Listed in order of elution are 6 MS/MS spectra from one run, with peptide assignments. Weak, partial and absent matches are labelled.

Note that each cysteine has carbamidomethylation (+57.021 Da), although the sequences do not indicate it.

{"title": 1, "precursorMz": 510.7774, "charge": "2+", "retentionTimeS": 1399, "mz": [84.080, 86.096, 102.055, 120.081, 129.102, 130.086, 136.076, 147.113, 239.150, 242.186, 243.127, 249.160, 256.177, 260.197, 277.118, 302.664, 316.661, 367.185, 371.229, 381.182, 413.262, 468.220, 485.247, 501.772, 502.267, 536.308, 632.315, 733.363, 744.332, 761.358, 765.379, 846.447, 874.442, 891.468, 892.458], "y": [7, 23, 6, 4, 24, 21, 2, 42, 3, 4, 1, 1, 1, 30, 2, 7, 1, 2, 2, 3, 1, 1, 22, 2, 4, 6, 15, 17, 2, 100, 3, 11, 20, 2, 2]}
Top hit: VRNDFEIK
How sure: near certain
Observed mass: 1019.540 Da; Order not fixed by the main ion series: V1-R2, N3-D4
Peaks accounted for: 84.080 imm K-NH3 | 86.096 imm L/I | 102.055 imm E | 120.081 imm F | 129.102 y1-H2O | 130.086 y1-NH3 | 147.113 y1 | 239.150 b2-NH3 | 242.186 y2-H2O | 243.127 b4(2+) | 256.177 b2 | 260.197 y2 | 277.118 FE internal | 316.661 b5(2+) | 371.229 y3-H2O | 381.182 b6(2+) | 468.220 b4-NH3 | 485.247 b4 | 501.772 parent-H2O(2+) | 502.267 parent-NH3(2+) | 536.308 y4 | 632.315 b5 | 733.363 a6 | 744.332 b6-NH3 | 761.358 b6 | 765.379 y6 | 846.447 a7 | 874.442 b7

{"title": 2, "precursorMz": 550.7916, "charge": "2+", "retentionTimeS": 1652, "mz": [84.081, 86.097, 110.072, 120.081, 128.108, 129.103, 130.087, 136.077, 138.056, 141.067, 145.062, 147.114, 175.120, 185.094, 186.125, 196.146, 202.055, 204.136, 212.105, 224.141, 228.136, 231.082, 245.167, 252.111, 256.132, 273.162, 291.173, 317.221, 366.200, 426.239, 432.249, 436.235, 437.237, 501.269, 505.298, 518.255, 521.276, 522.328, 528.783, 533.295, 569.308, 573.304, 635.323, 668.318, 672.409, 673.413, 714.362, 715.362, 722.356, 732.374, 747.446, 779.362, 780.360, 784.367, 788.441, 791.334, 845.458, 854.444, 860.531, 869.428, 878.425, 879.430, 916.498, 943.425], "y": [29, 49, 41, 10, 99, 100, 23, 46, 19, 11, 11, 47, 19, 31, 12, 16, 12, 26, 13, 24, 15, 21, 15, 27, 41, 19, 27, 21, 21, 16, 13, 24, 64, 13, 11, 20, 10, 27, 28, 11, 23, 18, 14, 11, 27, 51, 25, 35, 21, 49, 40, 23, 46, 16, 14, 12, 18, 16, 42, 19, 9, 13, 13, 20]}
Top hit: [+26.0157]-TGALYHDIGK
How sure: likely
Observed mass: 1099.569 Da
Peaks accounted for: 84.081 imm K-NH3 | 86.097 imm L/I | 110.072 imm H | 129.103 y1-H2O | 130.087 y1-NH3 | 136.077 imm Y | 147.114 y1 | 185.094 b2 | 186.125 y2-H2O | 204.136 y2 | 228.136 a3 | 256.132 b3 | 317.221 y3 | 432.249 y4 | 569.308 y5 | 714.362 y6-H2O | 732.374 y6 | 784.367 b7 | 845.458 y7 | 916.498 y8

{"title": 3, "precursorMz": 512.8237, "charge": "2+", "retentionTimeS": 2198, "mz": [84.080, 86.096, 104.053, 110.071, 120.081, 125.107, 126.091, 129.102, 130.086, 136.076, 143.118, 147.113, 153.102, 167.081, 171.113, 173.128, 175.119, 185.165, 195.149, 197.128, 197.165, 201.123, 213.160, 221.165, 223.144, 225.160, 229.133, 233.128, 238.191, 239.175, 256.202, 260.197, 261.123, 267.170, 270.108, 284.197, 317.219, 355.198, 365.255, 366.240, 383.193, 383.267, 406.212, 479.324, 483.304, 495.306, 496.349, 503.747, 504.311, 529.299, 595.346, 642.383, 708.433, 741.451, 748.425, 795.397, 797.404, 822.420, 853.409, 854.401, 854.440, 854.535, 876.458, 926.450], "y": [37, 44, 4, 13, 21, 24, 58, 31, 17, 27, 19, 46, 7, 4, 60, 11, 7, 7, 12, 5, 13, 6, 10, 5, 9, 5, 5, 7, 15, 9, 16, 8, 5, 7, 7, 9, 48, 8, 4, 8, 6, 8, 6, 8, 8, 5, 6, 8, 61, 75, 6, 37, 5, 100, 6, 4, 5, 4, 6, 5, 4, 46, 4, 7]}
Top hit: [+42.0106]-KIVLPDGLK
How sure: very likely
Observed mass: 1023.633 Da; Order not fixed by the main ion series: P5-D6
Peaks accounted for: 84.080 imm K-NH3 | 86.096 imm L/I | 129.102 y1-H2O | 130.086 y1-NH3 | 143.118 a1 | 147.113 y1 | 171.113 b1 | 185.165 IV-CO internal | 213.160 IV internal | 256.202 a2 | 260.197 y2 | 267.170 b2-NH3 | 270.108 PDG internal | 284.197 b2 | 317.219 y3 | 365.255 b3-H2O | 366.240 b3-NH3 | 383.193 LPDG internal | 383.267 b3 | 479.324 b4-NH3 | 496.349 b4 | 504.311 parent-NH3(2+) | 529.299 y5 | 642.383 y6 | 708.433 b6 | 741.451 y7 | 748.425 b7-NH3 | 854.535 y8

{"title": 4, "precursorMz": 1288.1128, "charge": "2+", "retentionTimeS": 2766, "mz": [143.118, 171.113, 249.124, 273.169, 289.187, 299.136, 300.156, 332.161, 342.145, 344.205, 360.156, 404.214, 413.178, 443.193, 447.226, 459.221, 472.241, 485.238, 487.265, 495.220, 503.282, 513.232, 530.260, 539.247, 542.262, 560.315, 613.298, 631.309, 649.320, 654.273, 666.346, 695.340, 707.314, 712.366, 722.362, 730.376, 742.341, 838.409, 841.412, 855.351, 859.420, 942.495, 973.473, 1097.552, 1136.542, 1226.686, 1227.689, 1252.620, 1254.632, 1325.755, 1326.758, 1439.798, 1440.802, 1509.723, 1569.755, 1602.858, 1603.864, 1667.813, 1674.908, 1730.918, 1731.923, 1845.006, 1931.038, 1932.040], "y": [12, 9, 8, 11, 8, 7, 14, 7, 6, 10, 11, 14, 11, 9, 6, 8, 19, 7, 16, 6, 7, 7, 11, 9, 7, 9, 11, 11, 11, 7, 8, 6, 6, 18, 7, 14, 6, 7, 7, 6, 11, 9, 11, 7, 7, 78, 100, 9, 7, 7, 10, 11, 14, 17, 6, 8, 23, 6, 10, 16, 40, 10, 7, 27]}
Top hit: GIEFTTVEPNSNPN[+0.9840]TLYYVDATK via the M+1 peak
How sure: long shot
Next best: GIEFTTVEPN[+0.9840]SNPNTLYYVDATK via the M+1 peak, long shot; GIEFTTVEPNSN[+0.9840]PNTLYYVDATK via the M+1 peak, long shot
Observed mass: 2574.211 Da (M+1 peak)
Peaks accounted for under the best match: 143.118 a2 | 171.113 b2 | 300.156 b3 | 447.226 b4 | 530.260 b5-H2O | 631.309 b6-H2O | 649.320 b6 | 730.376 b7-H2O | 841.412 y7-H2O | 859.420 y7

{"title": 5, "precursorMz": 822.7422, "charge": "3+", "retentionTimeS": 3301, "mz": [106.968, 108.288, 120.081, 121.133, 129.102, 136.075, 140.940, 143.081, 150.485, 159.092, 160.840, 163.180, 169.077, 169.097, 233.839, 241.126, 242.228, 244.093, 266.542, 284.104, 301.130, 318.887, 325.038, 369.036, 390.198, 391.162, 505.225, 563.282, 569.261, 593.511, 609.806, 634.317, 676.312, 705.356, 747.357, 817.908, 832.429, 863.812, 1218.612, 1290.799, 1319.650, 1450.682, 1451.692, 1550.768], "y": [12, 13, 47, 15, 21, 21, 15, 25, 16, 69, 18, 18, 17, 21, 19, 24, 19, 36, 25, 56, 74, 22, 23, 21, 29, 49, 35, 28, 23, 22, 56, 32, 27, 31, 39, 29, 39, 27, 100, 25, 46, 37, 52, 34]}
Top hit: WNLFDQIVMTPNFLNKN[+0.9840]NEK
How sure: very likely
Observed mass: 2465.205 Da; Order not fixed by the main ion series: W1-N2, L3-D5, Q6-V8, P11-L14, N15-K16, N18-K20
Peaks accounted for: 120.081 imm F | 129.102 y1-H2O | 159.092 imm W | 244.093 DQ internal | 284.104 b2-NH3 | 301.130 b2 | 390.198 y3 | 391.162 FDQ internal | 505.225 y4 | 609.806 y10(2+) | 676.312 b5 | 747.357 y6 | 1218.612 y10 | 1319.650 y11 | 1450.682 y12 | 1451.692 y12 isotope

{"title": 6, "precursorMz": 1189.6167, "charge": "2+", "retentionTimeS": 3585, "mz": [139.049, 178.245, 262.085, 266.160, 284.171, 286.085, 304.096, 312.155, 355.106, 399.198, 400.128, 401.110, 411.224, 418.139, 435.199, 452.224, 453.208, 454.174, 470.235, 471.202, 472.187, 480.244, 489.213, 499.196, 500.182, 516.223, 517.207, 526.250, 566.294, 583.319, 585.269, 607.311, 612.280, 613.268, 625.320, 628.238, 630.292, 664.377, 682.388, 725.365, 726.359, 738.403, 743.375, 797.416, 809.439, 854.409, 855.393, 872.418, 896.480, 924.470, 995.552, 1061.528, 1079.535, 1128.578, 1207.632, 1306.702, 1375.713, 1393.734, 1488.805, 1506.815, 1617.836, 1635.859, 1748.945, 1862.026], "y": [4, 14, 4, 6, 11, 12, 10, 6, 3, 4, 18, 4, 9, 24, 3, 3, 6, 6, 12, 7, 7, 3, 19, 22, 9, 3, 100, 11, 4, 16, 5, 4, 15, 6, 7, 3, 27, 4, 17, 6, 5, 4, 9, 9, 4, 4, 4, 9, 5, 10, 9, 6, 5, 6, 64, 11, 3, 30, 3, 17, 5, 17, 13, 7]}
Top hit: not identified
Observed mass: 2377.219 Da

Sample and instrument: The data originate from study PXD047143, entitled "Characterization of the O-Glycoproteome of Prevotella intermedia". organism=Prevotella intermedia ATCC 25611 = DSM 20706. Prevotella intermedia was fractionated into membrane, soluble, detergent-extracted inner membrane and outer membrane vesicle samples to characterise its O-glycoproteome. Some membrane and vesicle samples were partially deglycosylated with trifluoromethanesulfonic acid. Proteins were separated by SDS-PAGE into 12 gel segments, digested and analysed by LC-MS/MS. Experimental condition: strain: ATCC 25611. Protein cleavage by trypsin. The measurements were made on Orbitrap Fusion Lumos.